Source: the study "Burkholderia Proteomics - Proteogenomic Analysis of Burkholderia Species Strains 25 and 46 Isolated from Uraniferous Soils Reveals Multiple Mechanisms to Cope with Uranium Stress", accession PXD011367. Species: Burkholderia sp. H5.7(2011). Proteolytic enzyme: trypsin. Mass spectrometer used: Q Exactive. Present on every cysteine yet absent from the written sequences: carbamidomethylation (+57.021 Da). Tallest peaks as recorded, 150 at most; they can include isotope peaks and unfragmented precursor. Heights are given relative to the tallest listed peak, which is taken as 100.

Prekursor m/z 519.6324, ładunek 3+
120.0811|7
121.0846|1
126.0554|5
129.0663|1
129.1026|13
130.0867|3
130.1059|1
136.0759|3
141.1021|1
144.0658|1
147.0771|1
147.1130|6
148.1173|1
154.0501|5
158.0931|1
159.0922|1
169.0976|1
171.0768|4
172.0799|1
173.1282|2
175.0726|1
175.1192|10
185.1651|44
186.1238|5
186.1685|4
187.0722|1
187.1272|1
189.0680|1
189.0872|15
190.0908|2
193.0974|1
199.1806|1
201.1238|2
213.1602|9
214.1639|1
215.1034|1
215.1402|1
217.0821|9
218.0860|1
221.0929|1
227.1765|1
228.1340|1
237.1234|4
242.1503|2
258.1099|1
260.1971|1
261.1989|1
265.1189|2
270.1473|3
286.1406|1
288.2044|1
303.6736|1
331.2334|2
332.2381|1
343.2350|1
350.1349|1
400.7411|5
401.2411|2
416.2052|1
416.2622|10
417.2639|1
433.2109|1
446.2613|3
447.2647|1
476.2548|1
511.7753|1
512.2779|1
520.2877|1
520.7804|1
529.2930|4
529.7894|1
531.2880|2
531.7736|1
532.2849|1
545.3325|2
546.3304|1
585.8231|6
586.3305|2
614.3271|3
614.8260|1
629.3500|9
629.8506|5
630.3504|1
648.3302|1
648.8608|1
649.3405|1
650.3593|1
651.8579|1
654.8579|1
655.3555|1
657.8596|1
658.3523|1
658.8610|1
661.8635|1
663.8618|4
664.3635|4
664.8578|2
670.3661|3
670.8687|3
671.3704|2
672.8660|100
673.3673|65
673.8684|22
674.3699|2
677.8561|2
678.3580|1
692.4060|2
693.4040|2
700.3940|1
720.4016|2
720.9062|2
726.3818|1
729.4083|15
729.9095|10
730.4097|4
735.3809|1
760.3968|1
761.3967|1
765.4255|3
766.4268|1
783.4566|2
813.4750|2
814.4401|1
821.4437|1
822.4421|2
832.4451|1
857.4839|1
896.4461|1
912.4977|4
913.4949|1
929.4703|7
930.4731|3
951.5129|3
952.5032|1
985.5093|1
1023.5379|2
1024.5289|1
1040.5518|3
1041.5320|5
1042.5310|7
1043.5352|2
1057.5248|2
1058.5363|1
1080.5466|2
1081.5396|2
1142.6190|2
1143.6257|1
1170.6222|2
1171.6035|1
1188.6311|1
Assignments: y1 +R at 175.1192, y2 +L at 288.2044, y3 +Q at 416.2622, y4 +D at 531.2880, y6²⁺ +LR at 400.7411, y8²⁺ +QE at 529.2930, y10²⁺ +SI at 629.3500, y11²⁺ +S at 672.8660, y12²⁺ +I at 729.4083, b2 +VI at 213.1602, y1-NH3 at 158.0931, y5-NH3 at 670.3661, y7-NH3 at 912.4977, y8-NH3 at 1040.5518, y11-H2O²⁺ at 663.8618, y12-H2O²⁺ at 720.4016, a2 at 185.1651, int(SS-CO) at 147.0771, int(IS-CO) at 173.1282, int(SS) at 175.0726, int(IS) at 201.1238, int(IQ) at 242.1503, int(QE) at 258.1099, int(ISSI) at 401.2411, a2 isotope at 186.1685, b2 isotope at 214.1639, y3 isotope at 417.2639, y8²⁺ isotope at 529.7894, y10²⁺ isotope at 629.8506, y10²⁺ 2nd isotope at 630.3504, y11-H2O²⁺ isotope at 664.3635, y5-NH3 isotope at 671.3704, y11²⁺ isotope at 673.3673, y11²⁺ 2nd isotope at 673.8684, y11²⁺ 3rd isotope at 674.3699, y12-H2O²⁺ isotope at 720.9062, y12²⁺ isotope at 729.9095, y12²⁺ 2nd isotope at 730.4097, y7-NH3 isotope at 913.4949
Interpretation: VISSIQELRDQLR
Confidence in the match: 99%
PTMs: none; Molecular formula: C66H117N21O22; Calculated monoisotopic mass: 1555.8682 Da; Mass error: +4.6 ppm; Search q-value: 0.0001; Measured neutral mass: 1555.875 Da